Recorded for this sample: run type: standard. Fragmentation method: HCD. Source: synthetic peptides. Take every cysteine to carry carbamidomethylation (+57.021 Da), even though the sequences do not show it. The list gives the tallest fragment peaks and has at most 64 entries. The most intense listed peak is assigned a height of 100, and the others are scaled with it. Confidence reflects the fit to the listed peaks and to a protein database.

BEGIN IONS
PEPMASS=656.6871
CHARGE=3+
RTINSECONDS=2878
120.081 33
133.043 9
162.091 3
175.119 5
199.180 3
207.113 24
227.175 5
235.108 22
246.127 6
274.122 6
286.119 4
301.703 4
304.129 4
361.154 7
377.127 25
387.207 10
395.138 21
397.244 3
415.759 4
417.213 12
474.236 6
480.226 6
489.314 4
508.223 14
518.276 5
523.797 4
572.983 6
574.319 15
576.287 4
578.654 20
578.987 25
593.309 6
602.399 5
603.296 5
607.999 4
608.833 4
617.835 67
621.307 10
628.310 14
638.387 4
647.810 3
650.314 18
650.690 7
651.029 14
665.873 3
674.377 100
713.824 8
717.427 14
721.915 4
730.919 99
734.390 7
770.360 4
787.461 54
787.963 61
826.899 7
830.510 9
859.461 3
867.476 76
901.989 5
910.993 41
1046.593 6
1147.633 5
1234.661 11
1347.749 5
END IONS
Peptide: FSCLLLSTSEIDLSVKR
Chance of being right: 99%
Alternatives: nothing close
Theoretical neutral mass: 1967.0398 Da | Mass error: -0.1 ppm | Cleavages seen: 13 of 16
Annotated peaks: 674.377 y12²⁺; 730.919 y13²⁺; 867.476 y15²⁺; 617.835 y11²⁺; 787.963 y14²⁺ iso1; 787.461 y14²⁺; 910.993 y16²⁺; 120.081 immonium F; 377.127 b3-H2O; 578.987 y15³⁺ iso1; 207.113 a2; 235.108 b2; 395.138 b3; 578.654 y15³⁺; 574.319 y10²⁺; 717.427 y6; 508.223 b4; 651.029 p-H2O³⁺ iso1; 1234.661 y11; 621.307 b5; 387.207 internal CLL; 830.510 y7; 133.043 immonium C(cam); 361.154 internal SCL; 650.690 p-H2O³⁺; 734.390 b6; 1046.593 y9; 274.122 internal CL; 474.236 internal SCLL; 480.226 a4; 593.309 a5; 246.127 internal CL-CO; 602.399 y5; 227.175 internal LL; 901.989 y16-H2O²⁺; 1147.633 y10; 1347.749 y12; 603.296 b5-H2O; 175.119 y1; 721.915 y13-H2O²⁺; 523.797 y9²⁺; 608.833 y11-H2O²⁺; 301.703 y5²⁺; 415.759 y7²⁺; 489.314 y4; 199.180 internal LL-CO